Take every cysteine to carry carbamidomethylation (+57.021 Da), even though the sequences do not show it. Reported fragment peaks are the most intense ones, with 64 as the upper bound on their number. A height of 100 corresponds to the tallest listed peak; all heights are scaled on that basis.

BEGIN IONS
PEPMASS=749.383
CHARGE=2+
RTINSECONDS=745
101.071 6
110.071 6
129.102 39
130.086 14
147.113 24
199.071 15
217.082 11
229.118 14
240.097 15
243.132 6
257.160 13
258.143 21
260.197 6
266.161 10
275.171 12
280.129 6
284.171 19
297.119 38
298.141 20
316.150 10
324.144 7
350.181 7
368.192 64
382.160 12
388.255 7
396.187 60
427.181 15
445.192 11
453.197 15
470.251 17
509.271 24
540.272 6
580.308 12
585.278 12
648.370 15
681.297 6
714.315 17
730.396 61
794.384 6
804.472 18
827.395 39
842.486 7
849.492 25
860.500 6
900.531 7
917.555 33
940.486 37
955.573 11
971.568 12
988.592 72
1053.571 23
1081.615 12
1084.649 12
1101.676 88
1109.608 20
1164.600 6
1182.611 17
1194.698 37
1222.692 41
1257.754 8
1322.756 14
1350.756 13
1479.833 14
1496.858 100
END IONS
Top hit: ESVELLLEDWHK (secure, 99%)
Chemical formula: C68H104N16O22
Cleavages seen: 10 of 11
Measured neutral mass: 1496.751 Da
Identified fragments: 110.07 imm. H, 129.10 y1-H2O, 130.09 y1-NH3, 147.11 y1, 199.07 b2-H2O, 217.08 b2, 266.16 y2-H2O, 284.17 y2, 298.14 b3-H2O, 316.15 b3, 427.18 b4-H2O, 445.19 b4, 470.25 y3, 585.28 y4, 714.32 y5, 827.40 y6, 940.49 y7, 1053.57 y8, 1164.60 y9-H2O, 1182.61 y9

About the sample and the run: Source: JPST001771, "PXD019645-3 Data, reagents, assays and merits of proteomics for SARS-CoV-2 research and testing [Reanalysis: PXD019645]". The sample: material: cells. The digesting enzyme was trypsin. Instrument used: Orbitrap Fusion Lumos.